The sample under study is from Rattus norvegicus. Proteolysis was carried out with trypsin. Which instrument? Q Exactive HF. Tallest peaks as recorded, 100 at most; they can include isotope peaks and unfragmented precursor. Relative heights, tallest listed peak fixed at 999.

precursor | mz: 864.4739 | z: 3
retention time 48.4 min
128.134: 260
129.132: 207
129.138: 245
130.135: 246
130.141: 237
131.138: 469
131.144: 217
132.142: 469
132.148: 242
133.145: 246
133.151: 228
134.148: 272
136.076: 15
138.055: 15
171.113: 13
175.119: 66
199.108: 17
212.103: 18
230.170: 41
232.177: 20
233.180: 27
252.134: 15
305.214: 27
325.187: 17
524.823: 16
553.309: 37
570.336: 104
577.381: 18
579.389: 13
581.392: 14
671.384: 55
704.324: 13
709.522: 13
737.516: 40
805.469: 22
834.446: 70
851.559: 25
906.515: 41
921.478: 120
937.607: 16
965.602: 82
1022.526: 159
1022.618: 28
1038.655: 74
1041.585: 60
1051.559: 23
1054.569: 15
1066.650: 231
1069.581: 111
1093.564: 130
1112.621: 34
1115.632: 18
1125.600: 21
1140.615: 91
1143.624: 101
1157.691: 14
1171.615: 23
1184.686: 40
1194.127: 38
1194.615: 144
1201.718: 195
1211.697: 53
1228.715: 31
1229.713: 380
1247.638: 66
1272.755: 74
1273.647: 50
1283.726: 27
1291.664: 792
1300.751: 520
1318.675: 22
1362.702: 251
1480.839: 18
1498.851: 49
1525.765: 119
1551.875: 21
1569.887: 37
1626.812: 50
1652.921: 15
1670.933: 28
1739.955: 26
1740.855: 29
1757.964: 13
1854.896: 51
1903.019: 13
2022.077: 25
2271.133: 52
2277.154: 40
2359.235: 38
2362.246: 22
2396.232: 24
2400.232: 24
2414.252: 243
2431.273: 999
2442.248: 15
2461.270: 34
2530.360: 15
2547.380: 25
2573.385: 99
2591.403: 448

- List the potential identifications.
  [TMTpro]-K[TMTpro]NNTYAPTATSYTPNLAR (secure)

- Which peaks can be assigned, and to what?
  * 1291.664 = y12
* 1300.751 = b6
* 131.138 = reporter ion
* 132.142 = reporter ion
* 2591.403 = parent
* 1229.713 = b5
* 134.148 = reporter ion
* 128.134 = reporter ion
* 1362.702 = y13
* 130.135 = reporter ion
* 133.145 = reporter ion
* 129.138 = reporter ion
* 132.148 = reporter ion
* 130.141 = reporter ion
* 1066.650 = b4
* 133.151 = reporter ion
* 131.144 = reporter ion
* 129.132 = reporter ion
* 1201.718 = a5
* 1022.526 = y9
* 1194.615 = y11
* 1093.564 = y10
* 921.478 = y8
* 1525.765 = y14
* 570.336 = y5
* 965.602 = b3
* 1272.755 = a6
* 1038.655 = a4
* 834.446 = y7
* 175.119 = y1
* 671.384 = y6
* 1211.697 = b5-H2O
* 1854.896 = y17
* 1626.812 = y15
* 1273.647 = y12-H2O
* 1498.851 = b8
* 737.516 = b1
* 1569.887 = b9
* 553.309 = y5-NH3
* 1740.855 = y16
* 1670.933 = b10
* 1283.726 = b6-NH3
* 305.214 = intact tag
* 1739.955 = b11-H2O
* 851.559 = b2
* 2022.077 = b13
* 1051.559 = b14-NH3^2
* 1551.875 = b9-H2O
* 212.103 = int PN
* 1480.839 = b8-H2O
* 199.108 = int PT
* 325.187 = int PNL
* 524.823 = b4-H2O^2
* 937.607 = a3
* 1652.921 = b10-H2O
* 136.076 = Y immonium
* 709.522 = a1
* 1757.964 = b11
* 171.113 = int PT-CO
* 1903.019 = b12-H2O

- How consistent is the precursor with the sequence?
  The m/z calculates to 864.4740, so the error is -0.1 ppm.

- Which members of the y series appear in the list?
  y1, y5, y6, y7, y8, y9, y10, y11, y12, y13, y14, y15, y16 and y17.

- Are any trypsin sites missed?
  After K1; 1 in total.

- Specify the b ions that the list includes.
  b1, b2, b3, b4, b5, b6, b8, b9, b10, b11 and b13.